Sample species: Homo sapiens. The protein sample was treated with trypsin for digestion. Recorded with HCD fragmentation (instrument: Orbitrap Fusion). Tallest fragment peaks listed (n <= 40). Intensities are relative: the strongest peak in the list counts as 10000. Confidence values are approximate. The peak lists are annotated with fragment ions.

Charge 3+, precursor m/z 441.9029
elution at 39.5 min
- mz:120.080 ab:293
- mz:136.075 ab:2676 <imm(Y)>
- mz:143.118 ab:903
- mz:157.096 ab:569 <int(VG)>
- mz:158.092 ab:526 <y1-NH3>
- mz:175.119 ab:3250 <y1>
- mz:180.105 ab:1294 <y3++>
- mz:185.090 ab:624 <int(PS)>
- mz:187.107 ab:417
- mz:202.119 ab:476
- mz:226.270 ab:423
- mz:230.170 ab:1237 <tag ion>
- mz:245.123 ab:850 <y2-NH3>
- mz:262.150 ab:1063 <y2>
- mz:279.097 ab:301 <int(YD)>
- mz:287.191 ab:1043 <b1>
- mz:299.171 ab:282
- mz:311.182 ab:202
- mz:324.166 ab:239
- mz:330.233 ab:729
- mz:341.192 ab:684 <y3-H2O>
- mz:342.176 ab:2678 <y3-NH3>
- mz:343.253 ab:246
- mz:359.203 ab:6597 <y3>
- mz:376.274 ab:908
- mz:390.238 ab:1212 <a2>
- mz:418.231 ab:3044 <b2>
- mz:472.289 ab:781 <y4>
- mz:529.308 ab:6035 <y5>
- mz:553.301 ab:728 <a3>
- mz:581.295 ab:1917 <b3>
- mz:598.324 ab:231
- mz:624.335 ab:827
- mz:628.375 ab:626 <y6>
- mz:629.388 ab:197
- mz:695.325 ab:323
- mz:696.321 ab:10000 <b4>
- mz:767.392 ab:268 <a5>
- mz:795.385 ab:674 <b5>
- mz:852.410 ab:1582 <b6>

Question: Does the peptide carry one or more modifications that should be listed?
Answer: Reportable modification: yes; a TMT 6/10/11-plex tag on the N-terminus.

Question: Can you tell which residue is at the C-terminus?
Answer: Arginine (R)

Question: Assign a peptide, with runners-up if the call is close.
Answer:
1. (+229.16)-GMYDVGLPSR (confidence 99%)